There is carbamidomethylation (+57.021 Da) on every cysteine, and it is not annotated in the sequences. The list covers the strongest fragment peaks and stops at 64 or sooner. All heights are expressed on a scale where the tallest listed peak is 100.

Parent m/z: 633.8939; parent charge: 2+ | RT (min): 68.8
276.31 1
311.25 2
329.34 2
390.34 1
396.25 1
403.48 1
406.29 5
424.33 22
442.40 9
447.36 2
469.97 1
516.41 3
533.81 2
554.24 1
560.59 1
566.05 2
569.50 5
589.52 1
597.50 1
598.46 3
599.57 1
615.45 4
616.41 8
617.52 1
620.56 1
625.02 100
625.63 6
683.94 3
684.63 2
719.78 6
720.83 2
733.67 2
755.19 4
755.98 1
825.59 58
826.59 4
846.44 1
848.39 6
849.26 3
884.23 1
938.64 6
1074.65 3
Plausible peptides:
* EAKIPVILLDR: near certain, 99%
Error: +2.0 ppm
Matched intensity: 74%
Residues the ladder does not order: A2-K3, P5-I7, L8-R11
Annotation:
625.02: parent-H2O++
825.59: y7
424.33: b4-H2O
442.40: b4
938.64: y8
569.50: y10++
826.59: y7 iso1
1074.65: b10-H2O
516.41: y4
311.25: b3-H2O
733.67: b7-H2O

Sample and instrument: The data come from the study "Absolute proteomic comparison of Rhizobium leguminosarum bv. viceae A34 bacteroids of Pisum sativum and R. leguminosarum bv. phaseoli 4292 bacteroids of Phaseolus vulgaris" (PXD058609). Bacteroid proteomes of near isogenic Rhizobium leguminosarum strains were compared between pea nodules (bv. viciae A34) and common bean nodules (bv. phaseoli 4292). Absolute protein abundance was measured with a Hi3 spike-in standard, using three biological replicates each run three times. Sample details: material: root nodule bacteroids. Digestion was done with trypsin. Fragmentation by CID; spectra measured on LTQ Orbitrap. Fragment m/z values are accurate only to about 0.5.